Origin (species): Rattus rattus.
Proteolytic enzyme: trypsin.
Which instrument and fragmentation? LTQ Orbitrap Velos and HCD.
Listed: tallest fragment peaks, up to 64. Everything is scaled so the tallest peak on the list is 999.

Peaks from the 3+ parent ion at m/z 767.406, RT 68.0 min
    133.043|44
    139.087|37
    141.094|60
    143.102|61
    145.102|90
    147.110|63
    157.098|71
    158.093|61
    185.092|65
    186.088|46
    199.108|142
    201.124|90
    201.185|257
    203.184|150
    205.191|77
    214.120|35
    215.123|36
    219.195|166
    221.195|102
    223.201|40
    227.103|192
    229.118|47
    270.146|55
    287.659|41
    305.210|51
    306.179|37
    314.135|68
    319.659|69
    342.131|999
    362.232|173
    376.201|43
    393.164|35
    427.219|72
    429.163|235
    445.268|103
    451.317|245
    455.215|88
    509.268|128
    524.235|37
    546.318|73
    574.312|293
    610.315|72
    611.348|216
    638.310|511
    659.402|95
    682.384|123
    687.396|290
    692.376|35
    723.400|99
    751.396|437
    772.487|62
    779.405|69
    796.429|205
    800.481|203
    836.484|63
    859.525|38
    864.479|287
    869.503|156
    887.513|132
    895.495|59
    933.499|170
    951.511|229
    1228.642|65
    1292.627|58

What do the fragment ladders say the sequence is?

Neutral mass 2299.196 Da (precursor m/z 767.406, 3+).

The y series goes from the C-terminus, and its starting value is water plus a proton (19.018):
y1 451.317: +432.299 = K(+304.21)
y2 611.348: +160.031 = C(+57.02)
y3 682.384: +71.036 = A
y4 796.429: +114.045 = N
y5 895.495: +99.066 = V
Difference between MH+ and the last y ion: 1404.71 = a gap (residues unknown)

b series | from N-terminus | start H+ (1.007):
b1 362.232: +361.225 = G with the terminal +304.21
b2 509.268: +147.036 = M(+15.99)
b3 638.310: +129.042 = E
b4 751.396: +113.086 = L/I
b5 864.479: +113.083 = L/I
b6 951.511: +87.032 = S
b ion 1292.627: +341.116 = a gap (residues unknown)

From b 1292.627, y 895.495 and the neutral mass: 113.09 = L/I

These steps get as far as [iTRAQ8plex]-GM[Oxidation]ELLS(341.116 Da)LVNAC[Carbamidomethyl]K[iTRAQ8plex], leaving the gaps open. Any L could be I.

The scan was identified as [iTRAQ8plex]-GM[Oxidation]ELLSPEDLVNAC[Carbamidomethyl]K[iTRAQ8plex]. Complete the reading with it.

The gap of 341.116 is PED, calculated 341.122.
Whole peptide: calculated 2299.201 Da, measured 2299.196.

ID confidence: secure
Annotation: 133.043 = Imm-C(cam), 305.210 = intact tag, 306.179 = y_2^2, 314.135 = SPE internal, 342.131 = PED internal, 362.232 = b_1, 427.219 = LSPE internal, 429.163 = SPED internal, 445.268 = b_2-CH4SO, 451.317 = y_1, 455.215 = PEDL internal, 509.268 = b_2, 574.312 = b_3-CH4SO, 610.315 = a_3, 611.348 = y_2, 638.310 = b_3, 682.384 = y_3, 687.396 = b_4-CH4SO, 723.400 = a_4, 751.396 = b_4, 779.405 = y_4-NH3, 796.429 = y_4, 800.481 = b_5-CH4SO, 836.484 = a_5, 864.479 = b_5, 887.513 = b_6-CH4SO, 895.495 = y_5, 933.499 = b_6-H2O, 951.511 = b_6, 1228.642 = b_9-CH4SO, 1292.627 = b_9